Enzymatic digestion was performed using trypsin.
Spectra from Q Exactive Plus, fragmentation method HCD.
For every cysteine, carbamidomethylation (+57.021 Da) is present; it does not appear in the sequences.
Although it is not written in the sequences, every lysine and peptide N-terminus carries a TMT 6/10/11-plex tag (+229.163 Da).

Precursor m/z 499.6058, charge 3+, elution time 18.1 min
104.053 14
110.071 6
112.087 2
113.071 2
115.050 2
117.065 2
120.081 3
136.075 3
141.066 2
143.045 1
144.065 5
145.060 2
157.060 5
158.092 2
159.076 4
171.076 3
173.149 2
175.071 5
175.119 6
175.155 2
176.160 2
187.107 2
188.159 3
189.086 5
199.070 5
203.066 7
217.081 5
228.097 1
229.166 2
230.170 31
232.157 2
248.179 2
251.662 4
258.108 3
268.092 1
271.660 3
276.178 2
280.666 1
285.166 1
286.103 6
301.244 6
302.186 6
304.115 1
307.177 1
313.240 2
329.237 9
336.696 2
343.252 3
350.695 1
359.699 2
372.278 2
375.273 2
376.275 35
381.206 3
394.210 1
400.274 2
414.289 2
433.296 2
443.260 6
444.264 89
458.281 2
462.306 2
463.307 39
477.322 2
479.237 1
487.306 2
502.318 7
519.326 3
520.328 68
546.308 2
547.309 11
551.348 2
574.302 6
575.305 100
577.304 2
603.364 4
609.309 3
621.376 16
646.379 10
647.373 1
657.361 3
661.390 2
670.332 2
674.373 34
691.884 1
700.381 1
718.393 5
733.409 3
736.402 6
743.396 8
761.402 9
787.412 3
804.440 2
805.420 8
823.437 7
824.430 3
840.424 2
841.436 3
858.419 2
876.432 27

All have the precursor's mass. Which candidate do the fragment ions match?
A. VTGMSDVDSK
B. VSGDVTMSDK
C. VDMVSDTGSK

VDMVSDTGSK, choice C.

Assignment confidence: 99%
Labelled peaks:
- imm M, 104.053
- internal-GS-CO, 117.065
- internal-TG-H2O, 141.066
- internal-GS, 145.060
- internal-TG, 159.076
- internal-SD-CO, 175.071
- internal-VS, 187.107
- internal-DT-CO, 189.086
- internal-DT-H2O, 199.070
- internal-SD, 203.066
- internal-DT, 217.081
- intact tag, 230.170
- y(2)^2+, 232.157
- y(3)-H2O^2+, 251.662
- internal-SDT-H2O, 286.103
- a(1), 301.244
- y(4)-H2O^2+, 302.186
- internal-SDT, 304.115
- b(1), 329.237
- y(5)-H2O^2+, 359.699
- y(1), 376.275
- b(2), 444.264
- y(2), 463.307
- y(3)-H2O, 502.318
- y(3), 520.328
- a(3), 547.309
- b(3), 575.305
- y(4)-H2O, 603.364
- y(4), 621.376
- a(4), 646.379
- b(4), 674.373
- y(5)-H2O, 718.393
- a(5), 733.409
- y(5), 736.402
- b(5)-H2O, 743.396
- b(5), 761.402
- y(6)-H2O, 805.420
- y(6), 823.437
- b(6)-H2O, 858.419
- b(6), 876.432